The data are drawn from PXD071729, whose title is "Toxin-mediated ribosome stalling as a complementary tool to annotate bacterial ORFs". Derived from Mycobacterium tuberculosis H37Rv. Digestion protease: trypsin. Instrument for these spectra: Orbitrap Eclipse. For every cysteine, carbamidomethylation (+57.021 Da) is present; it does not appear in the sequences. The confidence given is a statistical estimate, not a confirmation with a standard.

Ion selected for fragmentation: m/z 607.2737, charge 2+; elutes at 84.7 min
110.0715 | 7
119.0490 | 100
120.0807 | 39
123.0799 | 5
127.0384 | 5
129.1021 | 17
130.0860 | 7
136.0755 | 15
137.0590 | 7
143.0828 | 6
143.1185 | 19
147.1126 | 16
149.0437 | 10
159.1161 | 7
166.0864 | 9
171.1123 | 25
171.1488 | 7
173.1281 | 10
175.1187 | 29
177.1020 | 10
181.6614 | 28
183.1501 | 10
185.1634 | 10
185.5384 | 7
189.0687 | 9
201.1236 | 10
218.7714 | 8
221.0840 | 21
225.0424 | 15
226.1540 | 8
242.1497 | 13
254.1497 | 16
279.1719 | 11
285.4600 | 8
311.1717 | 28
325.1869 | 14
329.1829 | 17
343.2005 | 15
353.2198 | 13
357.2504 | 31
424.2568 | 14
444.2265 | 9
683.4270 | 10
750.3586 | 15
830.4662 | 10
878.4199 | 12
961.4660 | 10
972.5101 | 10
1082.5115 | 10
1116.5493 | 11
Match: MGFQMM(+15.99)DPLK
Posterior probability: 50%
Alternatives: MGFQM(+15.99)MDPLK 50%
The fragments leave the site open.
From protein: Possible bifunctional enzyme long-chain acyl-CoA synthase and lipase (Rv1683, O33185); Position in protein: 217-226; Protein's organism: Mycobacterium tuberculosis; Measured neutral mass: 1212.533 Da
Marked peaks for the first candidate: 120.0807 immonium F, 129.1021 y1-H2O, 130.0860 y1-NH3, 147.1126 y1, 189.0687 b2, 357.2504 y3, 750.3586 y6, 878.4199 y7, 1082.5115 y9